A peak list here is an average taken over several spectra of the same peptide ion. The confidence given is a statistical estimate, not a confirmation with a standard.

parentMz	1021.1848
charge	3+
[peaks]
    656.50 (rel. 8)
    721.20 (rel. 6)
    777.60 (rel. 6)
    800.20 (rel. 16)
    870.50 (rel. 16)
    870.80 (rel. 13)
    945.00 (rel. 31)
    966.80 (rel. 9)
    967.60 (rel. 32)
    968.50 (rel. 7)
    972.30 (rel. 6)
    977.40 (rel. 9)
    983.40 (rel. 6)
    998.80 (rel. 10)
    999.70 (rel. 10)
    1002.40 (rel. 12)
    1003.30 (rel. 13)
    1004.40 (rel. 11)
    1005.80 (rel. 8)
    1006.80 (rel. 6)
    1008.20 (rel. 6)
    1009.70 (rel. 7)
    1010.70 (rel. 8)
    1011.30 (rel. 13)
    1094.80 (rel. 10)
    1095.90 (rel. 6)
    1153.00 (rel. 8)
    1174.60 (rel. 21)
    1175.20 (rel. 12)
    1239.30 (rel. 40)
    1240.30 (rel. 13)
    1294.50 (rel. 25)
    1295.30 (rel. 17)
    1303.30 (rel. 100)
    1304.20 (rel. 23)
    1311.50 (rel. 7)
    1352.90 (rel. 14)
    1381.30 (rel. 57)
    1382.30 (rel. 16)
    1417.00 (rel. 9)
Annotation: 656.50 -> y12^2 | 721.20 -> y13^2 | 870.50 -> y16^2 | 945.00 -> y26^3 | 977.40 -> y18^2 or y27-H2O^3 | 983.40 -> y27^3 | 1010.70 -> b19^2 | 1094.80 -> y20^2 | 1174.60 -> y21^2 | 1239.30 -> y22^2 | 1303.30 -> y23^2 | 1352.90 -> y24^2 | 1381.30 -> y25^2 | 1417.00 -> y26^2
Peptide: NDAGVQEC[+57.0215]YATLSVLEPATIVEKPESIK
P(correct): 0.90
Modifications: carbamidomethylation on C8
Calculated mass: 3060.5325 Da
Cleavages seen: 12 of 27
Order not fixed by the main ion series: Y9-L12, S13-L15, P17-T19, I20-K28

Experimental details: Source species: Rattus norvegicus. Tandem mass spectra were obtained by CID. Low-resolution MS/MS; allow 0.5 m/z on fragment masses.